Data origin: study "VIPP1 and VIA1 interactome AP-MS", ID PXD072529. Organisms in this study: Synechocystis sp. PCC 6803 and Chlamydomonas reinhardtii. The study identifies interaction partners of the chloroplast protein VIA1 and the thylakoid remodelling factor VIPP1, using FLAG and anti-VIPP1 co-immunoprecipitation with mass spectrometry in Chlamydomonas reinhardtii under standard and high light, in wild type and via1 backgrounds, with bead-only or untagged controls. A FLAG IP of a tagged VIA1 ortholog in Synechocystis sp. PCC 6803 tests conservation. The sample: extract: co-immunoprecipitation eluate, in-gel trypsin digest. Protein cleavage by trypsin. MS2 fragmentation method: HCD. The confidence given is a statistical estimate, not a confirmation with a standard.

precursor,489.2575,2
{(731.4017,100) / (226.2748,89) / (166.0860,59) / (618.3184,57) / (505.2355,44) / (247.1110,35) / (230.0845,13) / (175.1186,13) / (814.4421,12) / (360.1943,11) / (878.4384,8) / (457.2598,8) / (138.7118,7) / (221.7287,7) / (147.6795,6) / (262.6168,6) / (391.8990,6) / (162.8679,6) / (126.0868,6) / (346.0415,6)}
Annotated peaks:
m/z 175.1186: y1 +R
m/z 505.2355: y4 +SQD
m/z 618.3184: y5 +L
m/z 731.4017: y6 +I
m/z 878.4384: y7 +M(ox)
m/z 247.1110: b2 +VM(ox)
m/z 360.1943: b3 +I
m/z 814.4421: y7-CH4SO
m/z 457.2598: p-CH4SO++
Peptide matches:
1. VM(ox)ILSQDR (confidence 99%)
Modifications: oxidation on M2
Molecular formula: C40H72N12O14S
Theoretical neutral mass: 976.5012 Da
Mass error: -0.7 ppm
Bonds covered: 5 of 7
Protein match: Ribosomal protein S1 homologue (S1, Q70DX8)